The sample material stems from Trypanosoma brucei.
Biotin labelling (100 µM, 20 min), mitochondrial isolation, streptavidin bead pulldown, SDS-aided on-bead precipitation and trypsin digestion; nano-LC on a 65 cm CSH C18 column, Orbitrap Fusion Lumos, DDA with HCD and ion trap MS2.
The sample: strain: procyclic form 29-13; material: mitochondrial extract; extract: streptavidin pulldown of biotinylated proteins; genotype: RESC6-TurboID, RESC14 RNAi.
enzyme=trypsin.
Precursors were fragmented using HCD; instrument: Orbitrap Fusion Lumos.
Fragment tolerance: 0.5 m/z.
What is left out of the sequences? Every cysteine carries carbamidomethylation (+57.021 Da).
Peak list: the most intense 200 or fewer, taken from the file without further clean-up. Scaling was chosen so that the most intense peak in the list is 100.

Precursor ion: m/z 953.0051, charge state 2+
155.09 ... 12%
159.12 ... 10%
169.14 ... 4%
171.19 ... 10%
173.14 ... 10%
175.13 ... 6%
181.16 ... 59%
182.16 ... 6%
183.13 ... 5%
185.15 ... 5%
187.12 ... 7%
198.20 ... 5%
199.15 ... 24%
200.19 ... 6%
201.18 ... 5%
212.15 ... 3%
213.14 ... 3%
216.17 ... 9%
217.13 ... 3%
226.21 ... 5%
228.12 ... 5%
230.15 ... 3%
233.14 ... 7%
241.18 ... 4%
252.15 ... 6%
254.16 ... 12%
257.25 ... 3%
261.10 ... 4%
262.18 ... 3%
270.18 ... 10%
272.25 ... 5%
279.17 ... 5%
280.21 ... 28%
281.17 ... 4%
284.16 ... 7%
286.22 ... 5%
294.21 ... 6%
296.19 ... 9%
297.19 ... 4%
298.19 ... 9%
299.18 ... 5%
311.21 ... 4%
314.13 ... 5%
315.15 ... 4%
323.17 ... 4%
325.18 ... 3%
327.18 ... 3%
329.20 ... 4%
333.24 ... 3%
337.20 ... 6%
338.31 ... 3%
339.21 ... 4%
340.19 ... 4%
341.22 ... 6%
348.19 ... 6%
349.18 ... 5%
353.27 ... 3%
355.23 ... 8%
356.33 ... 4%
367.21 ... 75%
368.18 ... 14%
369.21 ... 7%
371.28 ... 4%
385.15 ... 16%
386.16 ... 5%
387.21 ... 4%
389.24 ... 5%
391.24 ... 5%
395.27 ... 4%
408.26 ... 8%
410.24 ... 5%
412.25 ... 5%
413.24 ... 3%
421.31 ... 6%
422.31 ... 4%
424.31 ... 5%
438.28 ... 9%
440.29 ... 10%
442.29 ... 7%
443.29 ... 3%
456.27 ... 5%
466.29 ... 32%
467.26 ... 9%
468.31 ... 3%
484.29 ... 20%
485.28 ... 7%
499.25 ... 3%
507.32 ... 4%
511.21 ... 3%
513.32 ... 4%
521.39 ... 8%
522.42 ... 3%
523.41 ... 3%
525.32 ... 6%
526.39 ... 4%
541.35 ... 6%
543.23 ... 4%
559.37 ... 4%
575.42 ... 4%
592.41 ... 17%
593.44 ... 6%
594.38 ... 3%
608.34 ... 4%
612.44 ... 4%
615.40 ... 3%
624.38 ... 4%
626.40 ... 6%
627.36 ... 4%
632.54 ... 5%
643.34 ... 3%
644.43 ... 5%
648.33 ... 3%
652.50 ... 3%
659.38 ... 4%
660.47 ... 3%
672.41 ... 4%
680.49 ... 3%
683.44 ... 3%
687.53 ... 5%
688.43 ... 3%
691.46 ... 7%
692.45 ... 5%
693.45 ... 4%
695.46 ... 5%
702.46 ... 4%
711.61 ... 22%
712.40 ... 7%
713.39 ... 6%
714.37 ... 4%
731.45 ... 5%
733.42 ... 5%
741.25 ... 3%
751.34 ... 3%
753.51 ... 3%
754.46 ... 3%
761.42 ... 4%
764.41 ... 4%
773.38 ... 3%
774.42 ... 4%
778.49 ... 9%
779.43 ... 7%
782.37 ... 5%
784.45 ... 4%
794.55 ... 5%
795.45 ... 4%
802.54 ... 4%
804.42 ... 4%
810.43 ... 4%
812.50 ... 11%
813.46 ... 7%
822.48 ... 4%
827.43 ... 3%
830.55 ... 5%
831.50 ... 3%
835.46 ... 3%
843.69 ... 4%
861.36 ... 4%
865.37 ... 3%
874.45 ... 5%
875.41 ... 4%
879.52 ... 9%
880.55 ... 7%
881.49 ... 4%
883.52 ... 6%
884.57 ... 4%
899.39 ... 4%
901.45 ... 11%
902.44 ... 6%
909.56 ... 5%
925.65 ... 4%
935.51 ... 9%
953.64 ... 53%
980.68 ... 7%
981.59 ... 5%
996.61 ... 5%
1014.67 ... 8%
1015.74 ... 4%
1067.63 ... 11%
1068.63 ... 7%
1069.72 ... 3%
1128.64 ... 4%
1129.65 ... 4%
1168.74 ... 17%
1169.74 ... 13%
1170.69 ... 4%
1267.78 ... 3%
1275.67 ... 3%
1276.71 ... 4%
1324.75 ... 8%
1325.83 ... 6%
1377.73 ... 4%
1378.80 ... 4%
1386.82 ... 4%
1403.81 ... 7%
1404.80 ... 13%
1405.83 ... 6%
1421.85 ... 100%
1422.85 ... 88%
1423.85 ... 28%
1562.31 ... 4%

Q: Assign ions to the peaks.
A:
y2 294.21
y3 408.26
y4 521.39
y5 592.41
y6 691.46
y7 778.49
y8 879.52
y9 980.68
y10 1067.63
y11 1168.74
y12 1267.78
y13 1324.75
y14 1421.85
y14^2 711.61
b2 187.12
b3 284.16
b4 385.15
b5 484.29
y3-17 391.24
y5-17 575.42
y14-18 1403.81
y14-17 1404.80
b2-18 169.14
b4-18 367.21
b5-18 466.29
a2 159.12
a5 456.27
b4-18+i 368.18
b4+i 386.16
b5-18+i 467.26
b5+i 485.28
y4+i 522.42
y5+i 593.44
y9+i 981.59
y10+i 1068.63
y11+i 1169.74
y13+i 1325.83
y14-17+i 1405.83
y14+i 1422.85

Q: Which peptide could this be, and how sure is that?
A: ADPTVPGVTSTTSVALNFK
ID confidence: 99%
Next best: nothing close

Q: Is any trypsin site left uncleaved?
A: Missed cleavages: none.

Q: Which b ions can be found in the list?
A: b2, b3, b4 and b5.